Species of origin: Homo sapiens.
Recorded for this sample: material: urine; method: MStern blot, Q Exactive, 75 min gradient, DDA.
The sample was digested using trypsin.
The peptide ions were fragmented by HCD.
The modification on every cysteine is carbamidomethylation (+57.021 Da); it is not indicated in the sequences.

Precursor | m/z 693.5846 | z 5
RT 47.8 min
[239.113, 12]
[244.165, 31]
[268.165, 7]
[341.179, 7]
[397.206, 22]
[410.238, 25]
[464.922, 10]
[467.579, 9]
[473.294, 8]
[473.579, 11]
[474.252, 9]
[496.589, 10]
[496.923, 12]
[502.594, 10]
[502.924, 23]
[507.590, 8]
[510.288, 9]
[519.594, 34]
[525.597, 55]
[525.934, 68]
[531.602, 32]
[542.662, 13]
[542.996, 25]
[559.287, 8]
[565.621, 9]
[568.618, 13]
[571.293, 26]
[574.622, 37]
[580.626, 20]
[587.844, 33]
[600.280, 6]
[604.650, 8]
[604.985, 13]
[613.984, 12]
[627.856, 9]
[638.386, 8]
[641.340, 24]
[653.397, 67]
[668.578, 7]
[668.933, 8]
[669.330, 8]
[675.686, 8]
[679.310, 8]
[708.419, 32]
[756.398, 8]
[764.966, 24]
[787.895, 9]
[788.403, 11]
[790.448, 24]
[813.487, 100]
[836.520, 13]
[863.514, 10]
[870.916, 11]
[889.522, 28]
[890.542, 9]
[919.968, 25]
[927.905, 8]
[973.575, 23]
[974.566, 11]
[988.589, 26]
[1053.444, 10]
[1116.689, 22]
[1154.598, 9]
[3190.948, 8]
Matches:
1) HTGKDM[Oxidation]VRINLHSSFVPLGELKVVHPLAQPK	0.99
Elemental formula: C156H255N45O42S
Monoisotopic mass: 3462.8922 Da
Mass error: -1.6 ppm
Share of listed intensity explained: 51%
Bond coverage: 15 of 30
Source protein: Pro-epidermal growth factor (EGF, P01133)
Position in protein: 275-305
Neutral mass: 3462.887 Da
Explained peaks: {"239.113": "b2", "244.165": "y2", "268.165": "int. PLG", "397.206": "int. PLGE", "410.238": "int. PLAQ", "473.579": "b12 3+", "502.594": "b13 3+", "510.288": "int. PLGEL", "531.602": "b14 3+", "542.662": "y15 3+", "542.996": "y15 3+ isotope", "580.626": "b15 3+", "638.386": "int. PLGELK", "641.340": "b11 2+", "653.397": "y6", "708.419": "y13 2+", "764.966": "y14 2+", "787.895": "b14-H2O 2+", "788.403": "b14-H2O 2+ isotope", "790.448": "y7", "813.487": "y15 2+", "889.522": "y8", "919.968": "b16 2+", "988.589": "y9", "1116.689": "y10"}